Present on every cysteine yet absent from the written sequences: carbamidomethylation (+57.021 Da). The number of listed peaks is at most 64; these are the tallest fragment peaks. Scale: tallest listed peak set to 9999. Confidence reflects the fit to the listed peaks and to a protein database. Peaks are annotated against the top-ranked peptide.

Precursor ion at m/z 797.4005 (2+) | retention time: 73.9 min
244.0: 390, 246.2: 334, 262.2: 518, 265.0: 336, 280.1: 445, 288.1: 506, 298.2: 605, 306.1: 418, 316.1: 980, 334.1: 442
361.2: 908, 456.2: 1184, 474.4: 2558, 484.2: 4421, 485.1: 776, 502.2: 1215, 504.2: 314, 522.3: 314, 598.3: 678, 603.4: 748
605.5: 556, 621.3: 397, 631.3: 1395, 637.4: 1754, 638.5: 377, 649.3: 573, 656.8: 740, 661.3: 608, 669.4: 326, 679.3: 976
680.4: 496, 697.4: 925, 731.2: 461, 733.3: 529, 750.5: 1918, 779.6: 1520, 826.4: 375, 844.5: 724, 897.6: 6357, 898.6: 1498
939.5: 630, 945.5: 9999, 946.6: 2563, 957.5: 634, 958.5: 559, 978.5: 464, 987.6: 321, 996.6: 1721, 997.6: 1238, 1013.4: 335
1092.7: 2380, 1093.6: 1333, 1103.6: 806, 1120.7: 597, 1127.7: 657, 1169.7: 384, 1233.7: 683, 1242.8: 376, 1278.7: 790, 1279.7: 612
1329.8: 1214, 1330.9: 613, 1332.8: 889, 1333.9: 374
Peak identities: 897.6 = y7+ | 474.4 = y4+ | 1092.7 = a9+ | 750.5 = y6+ | 637.4 = y5+ | 996.6 = y8+ | 898.6 = y7+ isotope | 997.6 = y8+ isotope | 1329.8 = y11+ | 679.3 = b6-H2O+ | 697.4 = b6+ | 361.2 = y3+ | 1332.8 = b11+ | 1103.6 = b9-NH3+ | 844.5 = b7+ | 1233.7 = b10+ | 598.3 = b5+ | 1127.7 = y9+ | 957.5 = b8+ | 939.5 = b8-H2O+ | 1330.9 = y11+ isotope | 1120.7 = b9+ | 262.2 = y2+ | 680.4 = b6-H2O+ isotope | 334.1 = b3-H2O+ | 638.5 = y5+ isotope | 1242.8 = y10+ | 826.4 = b7-H2O+ | 1333.9 = b11+ isotope | 669.4 = a6+
Suggested sequence: YTSDMVFLYLVSR - 99%
Formula: C74H112N16O21S
Error: -2.8 ppm
Intensity explained: 48%
Bond coverage: 10 of 12
Source protein: Uncharacterized protein (Tb10.406.0510, Q389T7)
Species: Trypanosoma brucei
Observed mass: 1592.786 Da

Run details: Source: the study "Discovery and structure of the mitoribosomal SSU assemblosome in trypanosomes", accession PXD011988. The biological material was derived from Trypanosoma brucei brucei TREU927. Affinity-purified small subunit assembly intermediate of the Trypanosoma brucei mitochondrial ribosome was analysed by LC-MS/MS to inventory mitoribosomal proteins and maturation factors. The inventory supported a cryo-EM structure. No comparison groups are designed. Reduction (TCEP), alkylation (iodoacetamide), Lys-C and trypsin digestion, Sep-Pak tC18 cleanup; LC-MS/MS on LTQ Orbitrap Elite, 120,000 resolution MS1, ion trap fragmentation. Sample conditions: strain: TREU927; material: affinity-purified mitoribosomal small subunit assembly intermediate. The proteins underwent trypsin digestion. Instrument for these spectra: LTQ Orbitrap Elite. Fragment m/z values are accurate only to about 0.5.